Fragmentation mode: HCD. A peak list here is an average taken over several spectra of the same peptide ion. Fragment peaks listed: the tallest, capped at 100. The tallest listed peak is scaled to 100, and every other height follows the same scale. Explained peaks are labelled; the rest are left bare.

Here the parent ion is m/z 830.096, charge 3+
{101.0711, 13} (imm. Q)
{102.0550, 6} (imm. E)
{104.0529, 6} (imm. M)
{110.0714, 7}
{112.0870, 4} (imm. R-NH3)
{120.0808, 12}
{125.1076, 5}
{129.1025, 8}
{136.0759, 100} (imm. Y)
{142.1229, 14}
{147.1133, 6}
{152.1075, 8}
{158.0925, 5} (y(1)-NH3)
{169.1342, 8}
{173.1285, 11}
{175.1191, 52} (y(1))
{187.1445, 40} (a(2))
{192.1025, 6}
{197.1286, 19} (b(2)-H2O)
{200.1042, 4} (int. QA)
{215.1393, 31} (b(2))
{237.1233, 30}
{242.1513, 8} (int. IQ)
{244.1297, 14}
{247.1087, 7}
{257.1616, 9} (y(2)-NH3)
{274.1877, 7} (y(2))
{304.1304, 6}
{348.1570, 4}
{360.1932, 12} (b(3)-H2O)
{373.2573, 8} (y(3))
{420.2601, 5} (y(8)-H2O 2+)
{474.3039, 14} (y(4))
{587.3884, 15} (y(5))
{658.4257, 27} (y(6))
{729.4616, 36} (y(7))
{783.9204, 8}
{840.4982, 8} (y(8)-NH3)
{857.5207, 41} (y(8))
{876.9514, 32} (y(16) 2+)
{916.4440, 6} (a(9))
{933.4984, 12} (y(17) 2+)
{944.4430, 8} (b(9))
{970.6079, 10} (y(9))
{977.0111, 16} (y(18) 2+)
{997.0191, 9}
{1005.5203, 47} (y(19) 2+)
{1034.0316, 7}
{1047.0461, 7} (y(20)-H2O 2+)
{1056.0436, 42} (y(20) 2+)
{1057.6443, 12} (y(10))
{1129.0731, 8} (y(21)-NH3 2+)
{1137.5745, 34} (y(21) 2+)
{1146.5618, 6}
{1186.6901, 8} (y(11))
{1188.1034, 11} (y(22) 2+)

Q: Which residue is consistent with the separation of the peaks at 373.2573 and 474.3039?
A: Difference 101.0466, in line with threonine (T) (residue mass 101.0477).

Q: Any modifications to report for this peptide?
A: Yes. Modification entry: a sodium ion in place of a proton on E9.

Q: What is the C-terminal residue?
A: Arginine, written R.

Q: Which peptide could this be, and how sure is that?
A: LTYTGSLGEVMQESIQAALTVVR, carrying a sodium ion in place of a proton (+21.982 Da) at an undetermined site, probability 0.99

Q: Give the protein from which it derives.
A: Lon protease (lon, P0A9M0), residues 624 to 646.